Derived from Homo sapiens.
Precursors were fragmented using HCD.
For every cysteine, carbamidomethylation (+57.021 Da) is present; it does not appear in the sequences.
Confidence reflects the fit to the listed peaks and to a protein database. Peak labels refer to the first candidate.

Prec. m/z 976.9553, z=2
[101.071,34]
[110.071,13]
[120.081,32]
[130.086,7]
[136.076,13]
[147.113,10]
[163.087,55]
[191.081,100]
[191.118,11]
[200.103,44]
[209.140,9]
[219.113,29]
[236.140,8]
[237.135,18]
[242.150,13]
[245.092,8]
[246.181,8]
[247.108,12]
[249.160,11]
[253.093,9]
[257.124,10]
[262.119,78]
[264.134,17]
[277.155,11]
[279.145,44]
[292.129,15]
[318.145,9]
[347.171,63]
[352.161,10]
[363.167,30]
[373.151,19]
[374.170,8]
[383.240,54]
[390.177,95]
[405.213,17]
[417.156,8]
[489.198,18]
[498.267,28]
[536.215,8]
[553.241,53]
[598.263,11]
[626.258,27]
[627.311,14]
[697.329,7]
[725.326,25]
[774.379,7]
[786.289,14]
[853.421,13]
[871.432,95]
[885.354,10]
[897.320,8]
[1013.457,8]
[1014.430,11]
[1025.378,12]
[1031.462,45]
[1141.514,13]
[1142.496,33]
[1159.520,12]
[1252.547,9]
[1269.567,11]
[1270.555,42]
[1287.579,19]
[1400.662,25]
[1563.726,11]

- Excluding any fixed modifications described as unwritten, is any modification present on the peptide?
  Yes, the following: carbamylation on the N-terminus.

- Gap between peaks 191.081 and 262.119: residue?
  The spacing comes out at 71.038. That corresponds to alanine (A), residue mass 71.037.

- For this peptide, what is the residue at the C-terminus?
  Lysine (K).

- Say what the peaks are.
  147.113 [y1]; 246.181 [y2]; 383.240 [y3]; 498.267 [y4]; 627.311 [y5]; 774.379 [y6]; 871.432 [y7]; 1031.462 [y8]; 1159.520 [y9]; 1287.579 [y10]; 1400.662 [y11]; 1563.726 [y12]; 191.081 [b1]; 262.119 [b2]; 390.177 [b3]; 553.241 [b4]; 130.086 [y1-NH3]; 853.421 [y7-H2O]; 1013.457 [y8-H2O]; 1014.430 [y8-NH3]; 1141.514 [y9-H2O]; 1142.496 [y9-NH3]; 1269.567 [y10-H2O]; 1270.555 [y10-NH3]; 373.151 [b3-NH3]; 536.215 [b4-NH3]; 163.087 [a1]; 200.103 [internal-AQ]; 209.140 [internal-HV-CO]; 237.135 [internal-HV]; 242.150 [internal-LQ]; 249.160 [internal-YL-CO]; 253.093 [internal-DH]; 257.124 [internal-QQ]; 264.134 [internal-QY-CO]; 277.155 [internal-YL]; 292.129 [internal-QY]; 352.161 [internal-DHV]; 363.167 [internal-AQY]; 374.170 [internal-PFE]; 405.213 [internal-QYL]; 417.156 [internal-QQC]; 489.198 [internal-PFED]; 626.258 [internal-PFEDH]; 725.326 [internal-PFEDHV]; 101.071 [imm. Q]; 110.071 [imm. H]; 120.081 [imm. F]; 136.076 [imm. Y]

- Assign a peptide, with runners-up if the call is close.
  (carb)-FAQYLQQCPFEDHVK
Certainty: 99%
Not ruled out: -

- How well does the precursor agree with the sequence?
  Error +3.8 ppm vs. calculated m/z 976.9516.

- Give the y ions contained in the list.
  y1, y2, y3, y4, y5, y6, y7, y8, y9, y10, y11 and y12.

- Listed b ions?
  b1, b2, b3 and b4.